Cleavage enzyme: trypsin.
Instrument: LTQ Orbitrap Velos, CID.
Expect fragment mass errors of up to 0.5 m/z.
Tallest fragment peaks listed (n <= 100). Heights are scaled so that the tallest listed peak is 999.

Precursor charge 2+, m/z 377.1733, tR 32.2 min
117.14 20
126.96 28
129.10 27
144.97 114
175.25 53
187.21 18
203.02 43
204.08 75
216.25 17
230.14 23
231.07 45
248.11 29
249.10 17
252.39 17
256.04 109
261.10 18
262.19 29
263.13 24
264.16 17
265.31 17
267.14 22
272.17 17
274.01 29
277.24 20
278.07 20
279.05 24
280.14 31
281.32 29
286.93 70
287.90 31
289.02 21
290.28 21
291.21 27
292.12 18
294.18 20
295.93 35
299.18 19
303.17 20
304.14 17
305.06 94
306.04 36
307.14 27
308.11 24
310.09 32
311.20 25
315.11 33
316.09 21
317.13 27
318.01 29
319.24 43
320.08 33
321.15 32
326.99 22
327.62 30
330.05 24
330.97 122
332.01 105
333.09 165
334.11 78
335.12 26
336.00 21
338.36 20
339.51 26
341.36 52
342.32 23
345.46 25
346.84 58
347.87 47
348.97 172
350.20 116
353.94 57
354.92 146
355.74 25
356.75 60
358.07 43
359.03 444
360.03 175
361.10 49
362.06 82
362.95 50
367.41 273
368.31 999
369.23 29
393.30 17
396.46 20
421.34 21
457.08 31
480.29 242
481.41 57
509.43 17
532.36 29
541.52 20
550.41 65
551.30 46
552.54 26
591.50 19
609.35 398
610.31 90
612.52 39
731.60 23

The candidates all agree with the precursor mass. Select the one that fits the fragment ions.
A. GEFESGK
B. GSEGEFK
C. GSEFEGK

Answer: C, GSEFEGK.

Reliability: highly likely
Peaks accounted for:
m/z 117.14: a2
m/z 126.96: b2-H2O
m/z 144.97: b2
m/z 204.08: y2
m/z 256.04: b3-H2O
m/z 274.01: b3
m/z 305.06: y5++
m/z 333.09: y3
m/z 348.97: y6++
m/z 368.31: parent-H2O++
m/z 480.29: y4
m/z 481.41: y4 13C
m/z 609.35: y5
m/z 610.31: y5 13C